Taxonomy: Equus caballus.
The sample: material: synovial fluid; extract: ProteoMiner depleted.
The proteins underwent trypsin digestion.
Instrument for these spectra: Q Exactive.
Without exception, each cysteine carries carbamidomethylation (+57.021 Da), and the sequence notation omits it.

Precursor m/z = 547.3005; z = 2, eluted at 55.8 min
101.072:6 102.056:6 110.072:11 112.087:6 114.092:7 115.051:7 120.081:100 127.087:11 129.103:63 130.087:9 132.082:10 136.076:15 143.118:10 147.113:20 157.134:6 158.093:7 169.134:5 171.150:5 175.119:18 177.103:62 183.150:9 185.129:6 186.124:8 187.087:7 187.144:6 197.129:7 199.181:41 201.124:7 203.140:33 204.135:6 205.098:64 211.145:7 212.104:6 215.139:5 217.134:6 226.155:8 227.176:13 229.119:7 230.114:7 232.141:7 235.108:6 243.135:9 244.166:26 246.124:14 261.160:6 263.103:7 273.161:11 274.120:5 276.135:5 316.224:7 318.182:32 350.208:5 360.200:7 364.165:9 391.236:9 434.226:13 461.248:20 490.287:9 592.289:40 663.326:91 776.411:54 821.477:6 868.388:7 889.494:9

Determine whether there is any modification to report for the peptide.
Nope.

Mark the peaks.
y1 at 175.119 | y2 at 232.141 | y3 at 360.200 | y4 at 461.248 | y5 at 592.289 | y6 at 663.326 | y7 at 776.411 | y8 at 889.494 | b2 at 205.098 | b3 at 318.182 | y1-NH3 at 158.093 | b2-H2O at 187.087 | a2 at 177.103 | int LA-CO at 157.134 | int LA at 185.129 | int LL-CO at 199.181 | int TQ-H2O at 212.104 | int LL at 227.176 | int TQ at 230.114 | int FL at 261.160 | Q immonium at 101.072 | R-NH3 immonium at 112.087 | F immonium at 120.081

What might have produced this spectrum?
* GFLLAMTQGR (prob. 90%)

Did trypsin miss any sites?
Zero.

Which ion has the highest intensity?
m/z 120.081 is identified as F immonium, representing the immonium ion of phenylalanine.

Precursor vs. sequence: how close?
With a calculated m/z of 547.2948, the error comes to +10.5 ppm.